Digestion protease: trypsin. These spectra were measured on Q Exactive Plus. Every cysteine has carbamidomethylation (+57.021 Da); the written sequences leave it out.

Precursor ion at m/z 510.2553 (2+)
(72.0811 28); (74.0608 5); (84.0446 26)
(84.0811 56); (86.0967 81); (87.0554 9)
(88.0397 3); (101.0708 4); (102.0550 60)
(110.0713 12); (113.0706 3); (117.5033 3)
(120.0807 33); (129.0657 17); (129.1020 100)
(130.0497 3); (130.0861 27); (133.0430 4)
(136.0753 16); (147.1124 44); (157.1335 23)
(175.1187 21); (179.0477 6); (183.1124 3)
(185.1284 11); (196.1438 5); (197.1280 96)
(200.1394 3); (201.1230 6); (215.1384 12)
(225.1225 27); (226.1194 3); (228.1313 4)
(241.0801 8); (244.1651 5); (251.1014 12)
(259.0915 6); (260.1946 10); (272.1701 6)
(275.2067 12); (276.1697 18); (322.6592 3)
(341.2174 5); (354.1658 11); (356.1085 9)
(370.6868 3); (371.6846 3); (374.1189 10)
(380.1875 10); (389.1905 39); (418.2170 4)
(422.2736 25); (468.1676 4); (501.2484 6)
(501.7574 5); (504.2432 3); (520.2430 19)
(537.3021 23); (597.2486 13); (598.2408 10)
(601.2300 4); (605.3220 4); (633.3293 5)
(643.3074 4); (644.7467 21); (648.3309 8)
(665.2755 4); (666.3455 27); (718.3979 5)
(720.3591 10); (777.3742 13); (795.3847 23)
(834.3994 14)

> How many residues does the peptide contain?
Its length is 8 residues.

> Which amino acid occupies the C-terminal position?
Lysine (K).

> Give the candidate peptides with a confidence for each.
* (pyro)-QIEEDFKK: 0.99

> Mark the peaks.
m/z 84.04: a1
m/z 84.08: K-NH3 immonium
m/z 86.10: L/I immonium
m/z 88.04: D immonium
m/z 101.07: Q immonium
m/z 102.06: E immonium
m/z 120.08: F immonium
m/z 129.10: y1-H2O
m/z 130.09: y1-NH3
m/z 147.11: y1
m/z 197.13: a2
m/z 225.12: b2
m/z 241.08: internal-EE-H2O
m/z 259.09: internal-EE
m/z 275.21: y2
m/z 276.17: internal-FK
m/z 354.17: b3
m/z 356.11: internal-EED-H2O
m/z 374.12: internal-EED
m/z 389.19: y6-H2O 2+
m/z 422.27: y3
m/z 501.25: precursor-H2O 2+
m/z 537.30: y4
m/z 598.24: b5
m/z 648.33: y5-H2O
m/z 666.35: y5
m/z 777.37: y6-H2O
m/z 795.38: y6